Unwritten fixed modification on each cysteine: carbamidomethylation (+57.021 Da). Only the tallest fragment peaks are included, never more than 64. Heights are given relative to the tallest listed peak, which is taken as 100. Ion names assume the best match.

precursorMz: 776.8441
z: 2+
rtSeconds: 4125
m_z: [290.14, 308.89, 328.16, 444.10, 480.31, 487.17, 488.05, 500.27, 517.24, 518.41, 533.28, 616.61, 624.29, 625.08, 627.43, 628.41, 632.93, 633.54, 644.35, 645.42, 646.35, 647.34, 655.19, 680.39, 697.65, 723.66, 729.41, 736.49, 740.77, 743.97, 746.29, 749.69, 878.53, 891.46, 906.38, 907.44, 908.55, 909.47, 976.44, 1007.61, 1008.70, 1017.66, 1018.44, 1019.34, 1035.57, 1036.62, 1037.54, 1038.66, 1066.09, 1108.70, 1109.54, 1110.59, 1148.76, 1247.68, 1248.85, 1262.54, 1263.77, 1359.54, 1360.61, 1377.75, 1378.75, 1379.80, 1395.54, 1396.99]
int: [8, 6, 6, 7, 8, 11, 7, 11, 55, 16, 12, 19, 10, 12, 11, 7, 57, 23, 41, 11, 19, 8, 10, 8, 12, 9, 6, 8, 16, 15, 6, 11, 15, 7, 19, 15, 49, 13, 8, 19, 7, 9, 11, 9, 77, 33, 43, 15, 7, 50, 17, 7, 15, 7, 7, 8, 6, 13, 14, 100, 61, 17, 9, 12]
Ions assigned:
mz,ion
290.14,y2
517.24,y4
646.35,y5
908.55,y7
1037.54,y8
1108.70,y9
632.93,y10^2
697.65,y11^2
444.10,b4
644.35,b6
906.38,b8
1035.57,b9
1148.76,b10
1262.54,b11
1377.75,b12
500.27,y4-NH3
891.46,y7-NH3
1247.68,y10-NH3
627.43,b6-NH3
1017.66,b9-H2O
1018.44,b9-NH3
1359.54,b12-H2O
1360.61,b12-NH3
878.53,a8
518.41,y4 M+1
645.42,b6 M+1
647.34,y5 M+1
909.47,y7 M+1
1019.34,b9-NH3 M+1
1036.62,b9 M+1
1038.66,y8 M+1
1109.54,y9 M+1
1248.85,y10-NH3 M+1
1378.75,b12 M+1
Proposed peptide: ASERAEMMELNDR isolated at M+1 [probable, 90%]
Formula: C60H102N20O24S2 | Explained intensity: 73% | Measured neutral mass: 1551.674 Da (M+1 peak) | Order not fixed by the main ion series: A1-S2

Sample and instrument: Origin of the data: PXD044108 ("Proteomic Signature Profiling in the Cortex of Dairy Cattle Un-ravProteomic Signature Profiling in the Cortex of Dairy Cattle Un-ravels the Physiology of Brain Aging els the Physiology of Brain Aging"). Source organism: Bos taurus. Recorded for this sample: material: brain cortex; health: healthy; treatment: aged (16-24 years). Digestion: trypsin. Data were collected with CID fragmentation on LTQ Orbitrap. Fragments were measured at unit resolution, so match them within 0.5 m/z.